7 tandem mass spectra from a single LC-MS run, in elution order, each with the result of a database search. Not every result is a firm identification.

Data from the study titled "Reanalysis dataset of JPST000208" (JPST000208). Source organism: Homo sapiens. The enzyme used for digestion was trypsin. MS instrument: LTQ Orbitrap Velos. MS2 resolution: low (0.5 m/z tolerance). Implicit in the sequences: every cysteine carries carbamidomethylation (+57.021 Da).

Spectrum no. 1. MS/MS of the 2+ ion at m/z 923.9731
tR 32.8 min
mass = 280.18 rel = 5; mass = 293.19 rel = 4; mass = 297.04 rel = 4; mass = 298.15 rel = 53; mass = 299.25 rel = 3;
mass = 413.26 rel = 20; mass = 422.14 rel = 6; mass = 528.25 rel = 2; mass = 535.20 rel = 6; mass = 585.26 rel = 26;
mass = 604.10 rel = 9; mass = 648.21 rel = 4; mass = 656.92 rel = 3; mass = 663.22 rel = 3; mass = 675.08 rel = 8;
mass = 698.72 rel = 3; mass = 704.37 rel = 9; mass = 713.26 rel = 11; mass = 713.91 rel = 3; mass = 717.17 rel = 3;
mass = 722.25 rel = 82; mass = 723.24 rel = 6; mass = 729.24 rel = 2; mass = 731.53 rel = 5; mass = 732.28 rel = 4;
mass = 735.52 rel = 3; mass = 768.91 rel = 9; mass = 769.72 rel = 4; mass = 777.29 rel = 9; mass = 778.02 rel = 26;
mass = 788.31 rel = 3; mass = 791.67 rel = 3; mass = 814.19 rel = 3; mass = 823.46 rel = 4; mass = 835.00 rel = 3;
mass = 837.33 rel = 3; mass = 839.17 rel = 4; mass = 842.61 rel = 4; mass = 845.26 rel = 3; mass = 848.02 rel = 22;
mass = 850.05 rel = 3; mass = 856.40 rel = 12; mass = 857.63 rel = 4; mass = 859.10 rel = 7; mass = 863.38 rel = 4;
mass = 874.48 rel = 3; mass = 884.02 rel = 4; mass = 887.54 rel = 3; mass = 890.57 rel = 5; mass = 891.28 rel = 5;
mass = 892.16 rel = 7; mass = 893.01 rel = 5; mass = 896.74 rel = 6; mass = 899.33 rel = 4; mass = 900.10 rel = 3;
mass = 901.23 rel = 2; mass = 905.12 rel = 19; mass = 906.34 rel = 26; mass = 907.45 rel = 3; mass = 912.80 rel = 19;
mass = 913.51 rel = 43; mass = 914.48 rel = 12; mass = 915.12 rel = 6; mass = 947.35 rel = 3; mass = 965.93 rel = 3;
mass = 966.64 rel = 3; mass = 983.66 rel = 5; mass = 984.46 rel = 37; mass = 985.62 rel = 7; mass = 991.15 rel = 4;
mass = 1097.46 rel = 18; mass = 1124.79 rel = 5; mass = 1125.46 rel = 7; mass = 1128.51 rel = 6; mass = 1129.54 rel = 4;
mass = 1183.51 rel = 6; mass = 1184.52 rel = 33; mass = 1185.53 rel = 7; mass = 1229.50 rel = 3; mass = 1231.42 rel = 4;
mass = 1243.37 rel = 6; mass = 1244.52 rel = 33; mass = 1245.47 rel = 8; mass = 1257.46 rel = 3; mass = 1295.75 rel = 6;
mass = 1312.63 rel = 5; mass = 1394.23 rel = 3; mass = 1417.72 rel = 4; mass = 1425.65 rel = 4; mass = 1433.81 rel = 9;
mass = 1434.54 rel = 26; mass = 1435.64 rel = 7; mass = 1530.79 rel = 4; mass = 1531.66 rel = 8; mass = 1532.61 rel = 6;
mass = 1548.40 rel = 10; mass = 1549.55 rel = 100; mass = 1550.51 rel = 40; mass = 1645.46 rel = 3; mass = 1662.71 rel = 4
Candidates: no confident match
Precursor neutral mass: 1845.932 Da

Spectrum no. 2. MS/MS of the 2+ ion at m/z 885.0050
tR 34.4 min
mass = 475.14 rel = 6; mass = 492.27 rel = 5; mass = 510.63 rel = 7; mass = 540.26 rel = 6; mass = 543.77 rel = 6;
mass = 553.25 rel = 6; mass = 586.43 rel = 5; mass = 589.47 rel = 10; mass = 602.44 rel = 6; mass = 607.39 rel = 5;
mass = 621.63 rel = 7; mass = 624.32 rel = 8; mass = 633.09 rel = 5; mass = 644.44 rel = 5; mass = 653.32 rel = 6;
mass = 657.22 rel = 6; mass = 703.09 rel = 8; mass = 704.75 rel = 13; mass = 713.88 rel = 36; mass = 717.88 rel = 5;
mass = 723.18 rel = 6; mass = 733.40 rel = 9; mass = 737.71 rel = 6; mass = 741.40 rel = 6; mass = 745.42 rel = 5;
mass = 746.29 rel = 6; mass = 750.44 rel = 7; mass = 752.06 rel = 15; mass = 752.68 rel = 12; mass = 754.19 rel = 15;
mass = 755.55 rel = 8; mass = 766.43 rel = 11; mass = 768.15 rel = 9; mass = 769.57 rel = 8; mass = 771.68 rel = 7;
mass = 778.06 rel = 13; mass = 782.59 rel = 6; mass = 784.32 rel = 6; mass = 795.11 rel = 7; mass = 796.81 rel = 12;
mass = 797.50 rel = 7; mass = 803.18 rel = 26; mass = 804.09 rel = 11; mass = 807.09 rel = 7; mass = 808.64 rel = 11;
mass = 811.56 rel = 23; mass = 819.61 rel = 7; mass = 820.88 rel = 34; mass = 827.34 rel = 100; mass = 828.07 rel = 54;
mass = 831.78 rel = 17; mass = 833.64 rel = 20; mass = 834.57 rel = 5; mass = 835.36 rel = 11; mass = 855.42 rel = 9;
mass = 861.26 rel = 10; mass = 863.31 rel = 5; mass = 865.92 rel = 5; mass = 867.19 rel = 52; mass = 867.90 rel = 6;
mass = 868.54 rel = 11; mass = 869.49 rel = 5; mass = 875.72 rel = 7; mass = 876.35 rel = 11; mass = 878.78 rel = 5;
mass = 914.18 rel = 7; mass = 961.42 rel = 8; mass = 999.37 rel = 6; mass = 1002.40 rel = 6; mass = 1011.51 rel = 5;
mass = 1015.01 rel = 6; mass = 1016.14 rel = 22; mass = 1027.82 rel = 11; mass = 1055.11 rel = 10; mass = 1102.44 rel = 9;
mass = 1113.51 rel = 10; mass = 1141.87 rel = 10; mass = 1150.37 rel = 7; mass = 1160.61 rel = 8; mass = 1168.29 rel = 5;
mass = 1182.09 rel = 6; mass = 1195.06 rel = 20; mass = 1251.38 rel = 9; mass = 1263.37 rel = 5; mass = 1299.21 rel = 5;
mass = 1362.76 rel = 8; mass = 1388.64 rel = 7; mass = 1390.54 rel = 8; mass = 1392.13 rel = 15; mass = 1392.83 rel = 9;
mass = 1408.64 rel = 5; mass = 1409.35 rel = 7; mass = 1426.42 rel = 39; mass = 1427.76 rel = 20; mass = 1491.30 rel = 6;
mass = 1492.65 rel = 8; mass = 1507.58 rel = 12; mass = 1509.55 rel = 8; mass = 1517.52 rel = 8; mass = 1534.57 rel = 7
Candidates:
  DVKPSNILVNSRGEIK, probability 90%
PTMs: none
Monoisotopic mass: 1767.9843 Da
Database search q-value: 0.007
Precursor neutral mass: 1767.995 Da
Labelled peaks:
713.88 y13²⁺
754.19 b7
778.06 y14²⁺
803.18 y7
804.09 y7 13C
827.34 y15²⁺
867.19 b8
1150.37 b11-NH3
1408.64 y13-H2O
1426.42 y13
1492.65 b14-NH3
1509.55 b14

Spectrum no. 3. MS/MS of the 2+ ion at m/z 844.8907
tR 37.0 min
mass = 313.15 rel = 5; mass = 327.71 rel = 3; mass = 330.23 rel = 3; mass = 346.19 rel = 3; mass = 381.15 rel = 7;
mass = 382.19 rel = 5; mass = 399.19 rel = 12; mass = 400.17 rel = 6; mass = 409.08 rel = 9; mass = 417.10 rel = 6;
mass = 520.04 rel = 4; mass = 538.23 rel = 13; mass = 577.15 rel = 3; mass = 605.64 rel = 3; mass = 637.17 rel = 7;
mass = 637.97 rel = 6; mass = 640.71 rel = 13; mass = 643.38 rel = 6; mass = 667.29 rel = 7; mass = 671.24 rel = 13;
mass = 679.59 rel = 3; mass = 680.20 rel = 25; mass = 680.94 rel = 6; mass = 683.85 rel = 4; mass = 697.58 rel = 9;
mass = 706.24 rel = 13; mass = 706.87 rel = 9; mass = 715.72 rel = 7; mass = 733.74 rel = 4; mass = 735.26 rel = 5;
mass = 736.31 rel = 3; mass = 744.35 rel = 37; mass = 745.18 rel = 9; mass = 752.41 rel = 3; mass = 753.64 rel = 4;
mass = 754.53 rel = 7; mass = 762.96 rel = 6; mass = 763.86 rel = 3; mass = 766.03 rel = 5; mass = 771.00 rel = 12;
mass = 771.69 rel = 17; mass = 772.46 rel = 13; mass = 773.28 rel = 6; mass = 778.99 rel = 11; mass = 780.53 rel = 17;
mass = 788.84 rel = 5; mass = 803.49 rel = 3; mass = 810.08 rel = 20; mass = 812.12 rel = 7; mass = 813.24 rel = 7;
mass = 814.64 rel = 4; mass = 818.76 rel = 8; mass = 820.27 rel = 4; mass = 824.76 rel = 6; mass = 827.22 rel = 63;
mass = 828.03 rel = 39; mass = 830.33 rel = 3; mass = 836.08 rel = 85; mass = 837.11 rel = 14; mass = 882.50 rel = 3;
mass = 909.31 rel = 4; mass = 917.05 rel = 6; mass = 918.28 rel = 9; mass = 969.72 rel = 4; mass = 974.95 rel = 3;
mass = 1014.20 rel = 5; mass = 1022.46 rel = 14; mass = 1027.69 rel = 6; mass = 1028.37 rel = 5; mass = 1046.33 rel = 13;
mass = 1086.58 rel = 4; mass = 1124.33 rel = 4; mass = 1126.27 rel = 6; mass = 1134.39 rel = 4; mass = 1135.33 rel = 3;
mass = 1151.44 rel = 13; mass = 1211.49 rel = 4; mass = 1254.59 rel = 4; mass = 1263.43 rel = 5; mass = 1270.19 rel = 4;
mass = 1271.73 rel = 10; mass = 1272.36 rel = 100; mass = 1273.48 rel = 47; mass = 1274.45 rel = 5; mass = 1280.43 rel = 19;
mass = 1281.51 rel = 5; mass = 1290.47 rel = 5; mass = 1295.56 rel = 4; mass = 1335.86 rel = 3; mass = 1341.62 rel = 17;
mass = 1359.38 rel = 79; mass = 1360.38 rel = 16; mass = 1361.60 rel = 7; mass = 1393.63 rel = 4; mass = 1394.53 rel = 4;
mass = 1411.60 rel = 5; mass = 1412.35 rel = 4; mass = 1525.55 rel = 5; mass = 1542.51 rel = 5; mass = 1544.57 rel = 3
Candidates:
  NSKSPEEHLEEMMK, probability 99%
PTMs: none
Monoisotopic mass: 1687.7546 Da
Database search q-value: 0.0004
Precursor neutral mass: 1687.767 Da
Labelled peaks:
313.15 b3-NH3
330.23 b3
399.19 b4-H2O
409.08 y3
417.10 b4
538.23 y4
640.71 b11²⁺
643.38 b6
667.29 y5
671.24 y11-H2O²⁺
680.20 y11²⁺
706.24 b12²⁺
744.35 y12²⁺
771.69 b13²⁺
778.99 y13-H2O²⁺
780.53 y6
836.08 parent-H2O²⁺
909.31 b8
1022.46 b9
1028.37 y8-H2O
1046.33 y8
1134.39 b10-NH3
1135.33 b10-NH3 13C
1151.44 b10
1254.59 y10-H2O
1263.43 b11-NH3
1272.36 y10
1273.48 y10 13C
1280.43 b11
1281.51 b11 13C
1341.62 y11-H2O
1359.38 y11
1360.38 y11 13C
1393.63 b12-H2O
1411.60 b12
1525.55 b13-NH3
1542.51 b13

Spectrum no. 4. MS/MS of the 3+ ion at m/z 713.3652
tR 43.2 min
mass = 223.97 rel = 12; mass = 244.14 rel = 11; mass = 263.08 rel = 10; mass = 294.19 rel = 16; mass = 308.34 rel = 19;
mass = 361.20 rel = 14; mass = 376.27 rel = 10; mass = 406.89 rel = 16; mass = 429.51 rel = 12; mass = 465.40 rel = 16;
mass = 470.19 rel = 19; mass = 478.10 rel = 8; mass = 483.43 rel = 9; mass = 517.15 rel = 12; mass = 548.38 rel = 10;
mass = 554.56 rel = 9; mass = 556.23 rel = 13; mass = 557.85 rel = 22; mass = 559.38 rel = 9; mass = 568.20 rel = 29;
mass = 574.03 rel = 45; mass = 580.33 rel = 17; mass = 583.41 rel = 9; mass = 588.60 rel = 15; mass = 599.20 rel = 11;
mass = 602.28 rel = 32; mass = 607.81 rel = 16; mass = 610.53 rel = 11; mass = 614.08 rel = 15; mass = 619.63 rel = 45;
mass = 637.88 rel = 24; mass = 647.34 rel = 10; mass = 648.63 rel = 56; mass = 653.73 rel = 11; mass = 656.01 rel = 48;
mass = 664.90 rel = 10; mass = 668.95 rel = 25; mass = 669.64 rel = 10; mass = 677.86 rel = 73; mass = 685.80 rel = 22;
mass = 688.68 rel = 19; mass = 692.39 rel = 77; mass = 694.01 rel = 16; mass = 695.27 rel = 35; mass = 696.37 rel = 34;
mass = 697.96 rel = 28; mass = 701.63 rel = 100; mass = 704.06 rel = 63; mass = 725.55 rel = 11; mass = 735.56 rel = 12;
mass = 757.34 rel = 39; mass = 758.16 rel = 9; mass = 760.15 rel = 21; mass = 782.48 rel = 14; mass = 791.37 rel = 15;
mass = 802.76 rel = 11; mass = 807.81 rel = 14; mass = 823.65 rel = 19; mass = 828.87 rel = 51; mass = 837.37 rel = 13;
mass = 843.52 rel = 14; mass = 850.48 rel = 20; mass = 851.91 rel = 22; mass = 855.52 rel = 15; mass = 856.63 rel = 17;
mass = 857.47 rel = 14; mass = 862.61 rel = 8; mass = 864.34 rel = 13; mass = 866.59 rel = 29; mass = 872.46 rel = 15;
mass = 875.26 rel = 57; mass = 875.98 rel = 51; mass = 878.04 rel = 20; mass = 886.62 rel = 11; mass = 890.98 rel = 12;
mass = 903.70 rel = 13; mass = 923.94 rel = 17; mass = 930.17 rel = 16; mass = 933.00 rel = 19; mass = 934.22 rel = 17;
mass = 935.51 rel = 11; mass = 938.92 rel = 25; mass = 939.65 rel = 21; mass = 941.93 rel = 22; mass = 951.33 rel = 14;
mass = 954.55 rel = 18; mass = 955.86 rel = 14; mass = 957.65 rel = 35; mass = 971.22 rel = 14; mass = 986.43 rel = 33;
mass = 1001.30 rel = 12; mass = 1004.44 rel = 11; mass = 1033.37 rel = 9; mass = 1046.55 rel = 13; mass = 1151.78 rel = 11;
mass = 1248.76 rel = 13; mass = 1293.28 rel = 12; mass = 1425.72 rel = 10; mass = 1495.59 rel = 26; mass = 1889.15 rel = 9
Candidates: none found
Precursor neutral mass: 2137.074 Da

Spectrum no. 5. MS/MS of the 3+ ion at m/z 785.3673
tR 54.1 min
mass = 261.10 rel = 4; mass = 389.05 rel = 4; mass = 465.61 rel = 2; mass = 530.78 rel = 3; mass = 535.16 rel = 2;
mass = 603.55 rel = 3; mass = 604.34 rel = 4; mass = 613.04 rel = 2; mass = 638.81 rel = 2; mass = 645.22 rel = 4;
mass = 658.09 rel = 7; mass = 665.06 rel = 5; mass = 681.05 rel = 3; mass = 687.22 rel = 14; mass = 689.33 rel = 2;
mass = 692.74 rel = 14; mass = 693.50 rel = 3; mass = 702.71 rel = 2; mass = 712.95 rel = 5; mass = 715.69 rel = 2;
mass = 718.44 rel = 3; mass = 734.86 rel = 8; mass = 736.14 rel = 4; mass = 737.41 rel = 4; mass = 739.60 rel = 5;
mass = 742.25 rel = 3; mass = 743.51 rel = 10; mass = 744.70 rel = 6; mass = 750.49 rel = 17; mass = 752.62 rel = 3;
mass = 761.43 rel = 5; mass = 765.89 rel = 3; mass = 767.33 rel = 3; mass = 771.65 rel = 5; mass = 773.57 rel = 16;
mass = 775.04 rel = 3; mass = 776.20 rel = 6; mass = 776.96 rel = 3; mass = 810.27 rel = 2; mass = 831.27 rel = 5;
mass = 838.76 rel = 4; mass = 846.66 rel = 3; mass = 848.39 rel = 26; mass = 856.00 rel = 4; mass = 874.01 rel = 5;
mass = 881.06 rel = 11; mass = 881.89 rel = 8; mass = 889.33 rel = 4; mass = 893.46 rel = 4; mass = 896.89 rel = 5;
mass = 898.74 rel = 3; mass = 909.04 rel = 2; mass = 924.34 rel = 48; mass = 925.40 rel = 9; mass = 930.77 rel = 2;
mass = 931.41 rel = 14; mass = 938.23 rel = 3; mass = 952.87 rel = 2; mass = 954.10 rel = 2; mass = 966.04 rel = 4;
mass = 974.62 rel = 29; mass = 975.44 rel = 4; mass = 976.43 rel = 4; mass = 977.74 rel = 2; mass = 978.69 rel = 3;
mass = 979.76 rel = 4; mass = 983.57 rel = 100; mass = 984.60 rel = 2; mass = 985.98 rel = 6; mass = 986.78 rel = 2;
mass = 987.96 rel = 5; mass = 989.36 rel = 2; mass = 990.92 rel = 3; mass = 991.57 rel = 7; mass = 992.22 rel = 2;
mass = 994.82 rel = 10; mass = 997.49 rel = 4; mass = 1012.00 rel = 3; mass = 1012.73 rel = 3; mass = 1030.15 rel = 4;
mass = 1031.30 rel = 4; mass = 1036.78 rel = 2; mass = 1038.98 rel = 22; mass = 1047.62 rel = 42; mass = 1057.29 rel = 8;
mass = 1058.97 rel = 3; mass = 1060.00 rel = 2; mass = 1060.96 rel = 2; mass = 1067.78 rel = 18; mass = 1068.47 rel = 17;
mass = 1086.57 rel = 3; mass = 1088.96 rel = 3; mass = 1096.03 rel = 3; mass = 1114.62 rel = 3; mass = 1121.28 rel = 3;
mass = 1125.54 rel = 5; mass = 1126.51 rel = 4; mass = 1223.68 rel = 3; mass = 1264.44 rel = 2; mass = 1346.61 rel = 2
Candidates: unidentified
Precursor neutral mass: 2353.080 Da

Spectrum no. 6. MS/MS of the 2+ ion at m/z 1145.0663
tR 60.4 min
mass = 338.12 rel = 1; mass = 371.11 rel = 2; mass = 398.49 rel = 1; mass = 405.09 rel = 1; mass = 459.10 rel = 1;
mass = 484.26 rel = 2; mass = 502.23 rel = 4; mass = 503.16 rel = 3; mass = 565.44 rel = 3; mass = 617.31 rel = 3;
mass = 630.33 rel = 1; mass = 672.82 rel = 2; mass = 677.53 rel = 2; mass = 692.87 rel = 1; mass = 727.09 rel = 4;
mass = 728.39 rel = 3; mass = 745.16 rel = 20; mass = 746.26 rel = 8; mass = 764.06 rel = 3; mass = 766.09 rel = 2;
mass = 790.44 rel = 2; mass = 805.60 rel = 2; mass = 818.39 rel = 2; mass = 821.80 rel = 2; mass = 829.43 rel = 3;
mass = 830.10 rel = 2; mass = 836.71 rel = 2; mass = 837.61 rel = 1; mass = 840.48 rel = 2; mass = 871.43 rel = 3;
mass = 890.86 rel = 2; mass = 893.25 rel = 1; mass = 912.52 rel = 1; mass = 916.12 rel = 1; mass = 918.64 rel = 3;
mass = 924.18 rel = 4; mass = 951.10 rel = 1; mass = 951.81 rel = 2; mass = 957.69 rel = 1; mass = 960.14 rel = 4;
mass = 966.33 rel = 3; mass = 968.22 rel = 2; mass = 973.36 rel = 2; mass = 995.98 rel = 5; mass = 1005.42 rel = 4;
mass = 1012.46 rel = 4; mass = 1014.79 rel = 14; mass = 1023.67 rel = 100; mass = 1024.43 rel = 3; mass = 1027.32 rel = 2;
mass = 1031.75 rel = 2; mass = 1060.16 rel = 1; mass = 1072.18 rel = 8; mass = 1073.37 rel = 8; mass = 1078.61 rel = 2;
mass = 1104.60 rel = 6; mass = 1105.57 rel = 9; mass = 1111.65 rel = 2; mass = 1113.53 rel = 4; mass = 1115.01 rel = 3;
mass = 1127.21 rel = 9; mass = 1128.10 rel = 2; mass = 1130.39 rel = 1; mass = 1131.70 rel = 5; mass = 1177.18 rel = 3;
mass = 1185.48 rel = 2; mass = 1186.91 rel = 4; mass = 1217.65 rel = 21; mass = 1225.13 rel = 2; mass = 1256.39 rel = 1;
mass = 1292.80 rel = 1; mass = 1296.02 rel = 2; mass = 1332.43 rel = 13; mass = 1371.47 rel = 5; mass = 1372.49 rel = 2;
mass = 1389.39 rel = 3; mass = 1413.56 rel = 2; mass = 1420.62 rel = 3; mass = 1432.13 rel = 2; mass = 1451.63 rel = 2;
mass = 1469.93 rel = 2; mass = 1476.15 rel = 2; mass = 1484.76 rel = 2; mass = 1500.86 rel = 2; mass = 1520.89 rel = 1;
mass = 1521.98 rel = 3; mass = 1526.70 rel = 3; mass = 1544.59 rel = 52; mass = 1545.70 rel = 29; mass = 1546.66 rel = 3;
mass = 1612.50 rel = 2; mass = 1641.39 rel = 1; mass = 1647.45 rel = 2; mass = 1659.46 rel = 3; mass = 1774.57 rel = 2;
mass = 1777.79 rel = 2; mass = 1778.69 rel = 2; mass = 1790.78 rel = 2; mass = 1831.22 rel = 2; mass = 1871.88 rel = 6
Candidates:
  KDPTGMDPDDIWQLSSSLKR, probability 99%
PTMs: none
Monoisotopic mass: 2288.1107 Da
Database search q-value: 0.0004
Precursor neutral mass: 2288.118 Da
Labelled peaks:
727.09 b7-H2O
745.16 b7
746.26 b7 13C
790.44 y7
918.64 y8
1014.79 y18-H2O²⁺ or y18-NH3²⁺
1023.67 y18²⁺
1104.60 y9
1217.65 y10
1332.43 y11
1371.47 b12
1372.49 b12 13C
1526.70 y13-H2O
1544.59 y13
1545.70 y13 13C
1612.50 b14
1790.78 y15

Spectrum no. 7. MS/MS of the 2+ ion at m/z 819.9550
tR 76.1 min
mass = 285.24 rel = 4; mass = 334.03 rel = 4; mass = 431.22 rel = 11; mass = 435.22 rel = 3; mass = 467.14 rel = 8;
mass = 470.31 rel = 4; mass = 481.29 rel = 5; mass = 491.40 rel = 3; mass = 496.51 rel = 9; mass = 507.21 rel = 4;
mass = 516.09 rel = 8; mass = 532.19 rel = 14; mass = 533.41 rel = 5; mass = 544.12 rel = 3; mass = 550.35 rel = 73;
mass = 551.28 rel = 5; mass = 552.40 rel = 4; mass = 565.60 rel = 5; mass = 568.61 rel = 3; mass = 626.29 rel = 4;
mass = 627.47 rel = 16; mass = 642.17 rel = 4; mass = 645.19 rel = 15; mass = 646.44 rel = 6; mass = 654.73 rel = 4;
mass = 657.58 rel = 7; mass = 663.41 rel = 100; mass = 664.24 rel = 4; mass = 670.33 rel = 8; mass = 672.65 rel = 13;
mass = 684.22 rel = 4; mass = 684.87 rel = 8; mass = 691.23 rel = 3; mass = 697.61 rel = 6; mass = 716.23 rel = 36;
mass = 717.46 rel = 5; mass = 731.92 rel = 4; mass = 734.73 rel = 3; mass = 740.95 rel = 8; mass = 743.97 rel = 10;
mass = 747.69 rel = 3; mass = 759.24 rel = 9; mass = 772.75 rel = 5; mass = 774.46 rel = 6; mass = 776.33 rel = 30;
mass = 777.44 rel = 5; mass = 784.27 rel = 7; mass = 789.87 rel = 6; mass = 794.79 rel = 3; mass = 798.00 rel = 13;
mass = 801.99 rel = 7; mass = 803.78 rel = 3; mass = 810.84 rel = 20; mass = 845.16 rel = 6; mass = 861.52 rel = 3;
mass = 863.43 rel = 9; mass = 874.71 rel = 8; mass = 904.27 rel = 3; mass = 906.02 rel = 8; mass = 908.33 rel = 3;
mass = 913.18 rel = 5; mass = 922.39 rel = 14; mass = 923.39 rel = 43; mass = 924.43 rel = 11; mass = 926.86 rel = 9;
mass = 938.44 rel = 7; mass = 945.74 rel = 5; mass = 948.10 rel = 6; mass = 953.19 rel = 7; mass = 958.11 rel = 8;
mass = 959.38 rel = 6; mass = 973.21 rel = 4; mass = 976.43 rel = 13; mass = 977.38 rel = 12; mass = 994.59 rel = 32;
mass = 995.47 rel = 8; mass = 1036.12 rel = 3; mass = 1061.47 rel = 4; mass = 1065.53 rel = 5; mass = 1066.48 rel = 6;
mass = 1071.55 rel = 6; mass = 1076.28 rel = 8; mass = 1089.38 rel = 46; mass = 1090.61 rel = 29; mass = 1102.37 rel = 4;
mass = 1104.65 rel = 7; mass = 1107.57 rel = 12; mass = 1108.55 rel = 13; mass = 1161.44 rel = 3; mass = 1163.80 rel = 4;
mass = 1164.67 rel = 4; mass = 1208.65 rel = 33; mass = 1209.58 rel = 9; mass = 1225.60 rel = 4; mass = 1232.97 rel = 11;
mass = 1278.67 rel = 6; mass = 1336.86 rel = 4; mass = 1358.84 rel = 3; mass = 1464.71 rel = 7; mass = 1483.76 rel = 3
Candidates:
  TGSGKTIAFLLPMFR, probability 90%
PTMs: none
Monoisotopic mass: 1637.8963 Da
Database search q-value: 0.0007
Precursor neutral mass: 1637.895 Da
Labelled peaks:
431.22 b5
435.22 y3-H2O
532.19 b6
550.35 y4
551.28 y4 13C
627.47 b7-H2O
645.19 b7 or y5-H2O
663.41 y5
664.24 y5 13C
716.23 b8
759.24 y6-NH3
776.33 y6
777.44 y6 13C
810.84 parent-H2O²⁺
863.43 b9
923.39 y7
924.43 y7 13C
959.38 b10-NH3
976.43 b10
994.59 y8
995.47 y8 13C
1071.55 b11-H2O
1089.38 b11
1107.57 y9
1208.65 y10
1209.58 y10 13C
1464.71 b14